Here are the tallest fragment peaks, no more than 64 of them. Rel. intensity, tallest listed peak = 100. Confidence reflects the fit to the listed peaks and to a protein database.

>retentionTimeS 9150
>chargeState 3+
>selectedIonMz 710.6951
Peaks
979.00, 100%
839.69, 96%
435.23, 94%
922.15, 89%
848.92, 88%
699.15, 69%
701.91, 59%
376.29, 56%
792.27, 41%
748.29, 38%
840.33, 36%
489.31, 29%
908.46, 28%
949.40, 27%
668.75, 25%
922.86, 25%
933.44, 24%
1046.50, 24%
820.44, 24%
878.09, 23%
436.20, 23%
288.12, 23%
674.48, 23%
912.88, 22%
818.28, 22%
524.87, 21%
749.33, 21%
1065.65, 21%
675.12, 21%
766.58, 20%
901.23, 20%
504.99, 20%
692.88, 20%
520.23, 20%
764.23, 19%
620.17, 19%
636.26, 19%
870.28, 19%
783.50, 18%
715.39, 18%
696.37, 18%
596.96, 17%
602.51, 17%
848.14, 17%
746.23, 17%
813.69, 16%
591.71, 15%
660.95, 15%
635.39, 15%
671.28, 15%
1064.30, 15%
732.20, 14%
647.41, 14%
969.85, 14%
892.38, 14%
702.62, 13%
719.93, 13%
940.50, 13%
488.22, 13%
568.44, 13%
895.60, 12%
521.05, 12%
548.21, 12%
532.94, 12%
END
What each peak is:
- 288.12: y2
- 435.23: y3
- 436.20: y3 isotope
- 488.22: b2-18
- 532.94: y9^2+
- 548.21: y4
- 568.44: y10^2+
- 591.71: b8^2+
- 748.29: y13^2+ or b4
- 764.23: y6
- 792.27: b12^2+
- 892.38: y7
- 908.46: b5
- 922.15: b14^2+
- 949.40: y8
Rank 1: (+229.16)-YLEIC(+57.02)SADGQDTLFLR (0.99)
Modifications: a TMT 6/10/11-plex tag on the N-terminus and carbamidomethylation on C5; Calculated mass: 2129.0666 Da; Precursor mass error: -1.5 ppm; Cleavages seen: 9 of 15; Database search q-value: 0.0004; Protein match: Alpha-1-syntrophin (SNTA1, Q13424); Position in protein: 235-250; Protein's organism: Homo sapiens; Residues the ladder does not order: Y1-C5, D11-T12, L15-R16

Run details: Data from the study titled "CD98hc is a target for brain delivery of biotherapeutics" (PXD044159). In terms of species, the sample is from Homo sapiens. Proteins were digested with trypsin. Spectra were acquired by CID fragmentation; the instrument was Orbitrap Fusion. Fragment m/z values are accurate only to about 0.5.